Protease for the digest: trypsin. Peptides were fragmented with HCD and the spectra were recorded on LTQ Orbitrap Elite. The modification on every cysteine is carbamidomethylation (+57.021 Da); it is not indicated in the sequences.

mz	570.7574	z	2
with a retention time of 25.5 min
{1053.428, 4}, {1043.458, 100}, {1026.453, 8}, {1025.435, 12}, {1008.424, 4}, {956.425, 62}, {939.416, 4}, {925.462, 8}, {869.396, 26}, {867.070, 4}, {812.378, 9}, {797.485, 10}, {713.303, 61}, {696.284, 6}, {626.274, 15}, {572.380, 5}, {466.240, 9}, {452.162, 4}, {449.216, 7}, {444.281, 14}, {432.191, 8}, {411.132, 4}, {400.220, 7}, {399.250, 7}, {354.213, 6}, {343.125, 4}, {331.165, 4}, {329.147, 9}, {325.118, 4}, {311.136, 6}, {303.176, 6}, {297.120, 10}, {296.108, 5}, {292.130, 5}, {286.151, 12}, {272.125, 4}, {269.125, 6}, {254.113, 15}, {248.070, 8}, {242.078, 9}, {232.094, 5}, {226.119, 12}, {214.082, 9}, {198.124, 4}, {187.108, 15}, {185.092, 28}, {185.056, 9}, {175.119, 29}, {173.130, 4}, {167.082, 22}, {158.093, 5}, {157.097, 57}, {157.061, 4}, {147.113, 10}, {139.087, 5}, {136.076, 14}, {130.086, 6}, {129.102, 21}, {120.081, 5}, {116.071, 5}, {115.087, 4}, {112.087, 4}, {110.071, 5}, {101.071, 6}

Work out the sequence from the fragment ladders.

The precursor has m/z 570.7574 and charge 2+, which gives a neutral mass of 1139.500 Da.

The y-ion series, read from the C-terminus, with a start of 19.018 (water plus a proton):
y1 175.119: +156.101 = R
y2 303.176: +128.057 = Q
y3 466.240: +163.064 = Y
y4 626.274: +160.034 = C(+57.02)
y5 713.303: +87.029 = S
y6 812.378: +99.075 = V
y7 869.396: +57.018 = G
y8 956.425: +87.029 = S
y9 1043.458: +87.033 = S
Final y -> MH+: 97.05 = P

Here is the b series, read from the N-terminus and starting from a proton (1.007):
b2 185.092: +184.085 = tentatively P + S, order unknown
b3 272.125: +87.033 = S
b4 329.147: +57.022 = G

PSSGVSCYQR, calculated mass 1139.503 Da, is the peptide that was matched.

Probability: 0.99
Peak identities:
m/z 175.119: y1 +R
m/z 303.176: y2 +Q
m/z 466.240: y3 +Y
m/z 626.274: y4 +C
m/z 713.303: y5 +S
m/z 812.378: y6 +V
m/z 869.396: y7 +G
m/z 956.425: y8 +S
m/z 1043.458: y9 +S
m/z 185.092: b2 +PS
m/z 272.125: b3 +S
m/z 329.147: b4 +G
m/z 158.093: y1-NH3
m/z 286.151: y2-NH3
m/z 449.216: y3-NH3
m/z 696.284: y5-NH3
m/z 1025.435: y9-H2O
m/z 167.082: b2-H2O
m/z 254.113: b3-H2O
m/z 311.136: b4-H2O
m/z 157.097: a2
m/z 187.108: internal-VS
m/z 214.082: internal-SSG-H2O
m/z 232.094: internal-SSG
m/z 248.070: internal-SC
m/z 292.130: internal-YQ
m/z 411.132: internal-SCY
m/z 452.162: internal-CYQ
m/z 101.071: Imm-Q
m/z 112.087: Imm-R-NH3
m/z 136.076: Imm-Y